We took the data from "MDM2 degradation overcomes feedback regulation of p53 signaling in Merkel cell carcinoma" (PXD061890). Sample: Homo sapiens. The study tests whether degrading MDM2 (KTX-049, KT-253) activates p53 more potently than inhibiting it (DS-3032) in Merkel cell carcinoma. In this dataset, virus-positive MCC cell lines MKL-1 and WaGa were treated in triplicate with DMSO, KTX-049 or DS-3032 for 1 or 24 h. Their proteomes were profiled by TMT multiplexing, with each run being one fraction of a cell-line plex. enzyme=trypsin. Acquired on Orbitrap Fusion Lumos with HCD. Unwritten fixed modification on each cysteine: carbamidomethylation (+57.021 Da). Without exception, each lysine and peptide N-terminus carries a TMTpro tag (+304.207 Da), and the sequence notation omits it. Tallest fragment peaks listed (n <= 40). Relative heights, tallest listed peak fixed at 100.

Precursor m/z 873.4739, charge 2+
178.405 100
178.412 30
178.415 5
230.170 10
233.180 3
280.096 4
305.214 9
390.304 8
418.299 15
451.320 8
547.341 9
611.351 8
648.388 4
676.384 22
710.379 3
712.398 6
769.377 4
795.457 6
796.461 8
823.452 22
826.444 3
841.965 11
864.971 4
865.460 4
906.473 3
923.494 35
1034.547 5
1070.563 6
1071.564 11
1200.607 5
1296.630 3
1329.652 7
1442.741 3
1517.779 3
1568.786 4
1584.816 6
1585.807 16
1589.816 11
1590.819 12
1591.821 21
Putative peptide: LEEFPNTCK
Estimated probability: 99%
Calculated mass: 1744.9315 Da; Error: +1.0 ppm; Matched intensity: 37%; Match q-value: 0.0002; Protein: Lon protease homolog 2, peroxisomal (LONP2, Q86WA8); Location: 130-138; Taxon: Homo sapiens; Neutral mass: 1744.933 Da
Fragment annotation:
451.320	y1
611.351	y2
712.398	y3
826.444	y4
923.494	y5
1070.563	y6
418.299	b1
547.341	b2
676.384	b3
823.452	b4
1034.547	b6
906.473	y5-NH3
390.304	a1
648.388	a3
795.457	a4
305.214	whole tag